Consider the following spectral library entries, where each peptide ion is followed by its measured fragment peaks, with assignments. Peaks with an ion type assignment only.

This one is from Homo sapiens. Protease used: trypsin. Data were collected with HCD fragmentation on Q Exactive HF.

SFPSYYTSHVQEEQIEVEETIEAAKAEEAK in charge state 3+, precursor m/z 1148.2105
120.082;13.71 [imm(F)]
129.102;19.43 [y1-H2O]
147.113;22.30 [y1]
185.092;16.47 [PS internal]
207.113;86.08 [a2]
218.151;29.92 [y2]
235.108;24.30 [b2]
547.273;23.22 [y5]
675.372;29.10 [y6]
746.408;26.18 [y7]
817.441;42.80 [y8]
842.379;14.55 [b14²⁺]
890.398;13.22 [b15-NH3²⁺]
898.916;16.11 [b15²⁺]
946.485;61.23 [y9]
1059.578;35.12 [y10]
1070.181;37.55 [y28³⁺]
1070.509;100.00 [y28³⁺ M+1]
1128.536;19.95 [y20-H2O²⁺]
1137.545;23.08 [y20²⁺]
1160.620;45.20 [y11]
1192.527;14.61 [b20²⁺]
1289.674;36.83 [y12]
1299.131;14.02 [y23²⁺]
1349.656;19.75 [y24²⁺]
1418.698;54.13 [y13]
1517.767;24.39 [y14]
1555.639;15.99 [b13]
1604.759;32.01 [y28²⁺]
1646.795;27.42 [y15]
1683.705;15.46 [b14]
1759.879;13.59 [y16]
1796.806;13.87 [b15]
Est. probability: 99%

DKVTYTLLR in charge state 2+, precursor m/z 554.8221
136.076;42.63 [imm(Y)]
175.119;72.76 [y1]
226.118;44.97 [b2-H2O]
227.102;8.61 [b2-NH3]
244.129;34.20 [b2]
288.203;18.00 [y2]
325.187;17.28 [b3-H2O]
343.196;19.87 [b3]
502.333;14.31 [y4]
665.397;18.72 [y5]
766.447;100.00 [y6]
865.516;61.70 [y7]
Est. probability: 99%